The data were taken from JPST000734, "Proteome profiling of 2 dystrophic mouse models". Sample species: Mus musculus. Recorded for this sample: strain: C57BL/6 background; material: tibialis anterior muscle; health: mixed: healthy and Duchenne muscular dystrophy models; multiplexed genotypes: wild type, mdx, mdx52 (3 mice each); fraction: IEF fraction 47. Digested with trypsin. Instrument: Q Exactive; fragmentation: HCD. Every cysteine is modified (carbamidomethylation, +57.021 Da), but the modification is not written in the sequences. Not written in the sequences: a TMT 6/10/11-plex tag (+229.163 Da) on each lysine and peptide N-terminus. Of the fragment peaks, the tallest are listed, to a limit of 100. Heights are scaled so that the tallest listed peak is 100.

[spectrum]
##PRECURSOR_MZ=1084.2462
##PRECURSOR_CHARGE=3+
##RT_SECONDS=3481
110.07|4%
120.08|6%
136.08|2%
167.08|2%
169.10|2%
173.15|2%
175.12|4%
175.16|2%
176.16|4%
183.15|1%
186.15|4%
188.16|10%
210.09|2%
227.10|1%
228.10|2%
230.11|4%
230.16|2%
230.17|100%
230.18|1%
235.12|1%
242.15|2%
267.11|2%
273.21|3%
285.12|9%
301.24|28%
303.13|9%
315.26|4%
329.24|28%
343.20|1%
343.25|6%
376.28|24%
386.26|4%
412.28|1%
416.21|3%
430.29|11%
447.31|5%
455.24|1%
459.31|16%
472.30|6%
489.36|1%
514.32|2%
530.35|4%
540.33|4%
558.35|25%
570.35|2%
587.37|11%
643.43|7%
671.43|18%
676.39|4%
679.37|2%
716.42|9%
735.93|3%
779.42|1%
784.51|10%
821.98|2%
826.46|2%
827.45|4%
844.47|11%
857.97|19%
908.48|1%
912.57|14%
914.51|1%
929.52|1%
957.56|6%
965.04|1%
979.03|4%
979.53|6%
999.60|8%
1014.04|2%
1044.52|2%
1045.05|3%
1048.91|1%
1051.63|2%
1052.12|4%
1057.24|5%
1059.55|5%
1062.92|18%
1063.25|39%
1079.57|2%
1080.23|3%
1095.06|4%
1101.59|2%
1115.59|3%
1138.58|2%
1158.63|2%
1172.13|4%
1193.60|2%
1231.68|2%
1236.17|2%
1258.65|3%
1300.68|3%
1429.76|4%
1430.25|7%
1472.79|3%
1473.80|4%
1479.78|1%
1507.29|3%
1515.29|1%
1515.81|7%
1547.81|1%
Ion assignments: 376.28 y1, 908.48 y5, 329.24 b1, 430.29 b2, 558.35 b3, 671.43 b4, 784.51 b5, 912.57 b6, 999.60 b7, 735.93 b11++, 857.97 b13++, 914.51 b14++, 979.03 b15++, 1115.59 b17++, 1172.13 b18++, 1236.17 b19++, 1300.68 b20++, 459.31 y2-CH4SO, 587.37 y3-CH4SO, 716.42 y4-CH4SO, 844.47 y5-CH4SO, 957.56 y6-CH4SO, 1472.79 y10-CH4SO, 412.28 b2-H2O, 540.33 b3-H2O, 301.24 a1, 530.35 a3, 643.43 a4, 1062.92 parent-CH4SO+++, 343.20 internal TQI, 120.08 imm. F, 230.17 cleaved tag, 979.53 b15++ isotope, 1063.25 parent-CH4SO+++ isotope, 1473.80 y10-CH4SO isotope
Top hit: VTQILQSPAFREDLECLIQEQM(ox)K
Confidence: almost certain
Elemental formula: C136[13C]8H238N34[15N]2O44S2 | Precursor mass error: +0.8 ppm | Explained intensity: 70% | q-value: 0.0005 | Protein match: Gamma-adducin (Add3, Q9QYB5) | Protein's organism: Mus musculus | Residues whose order the peaks leave open: P8-R11, E12-D13, C16-L17, Q21-M22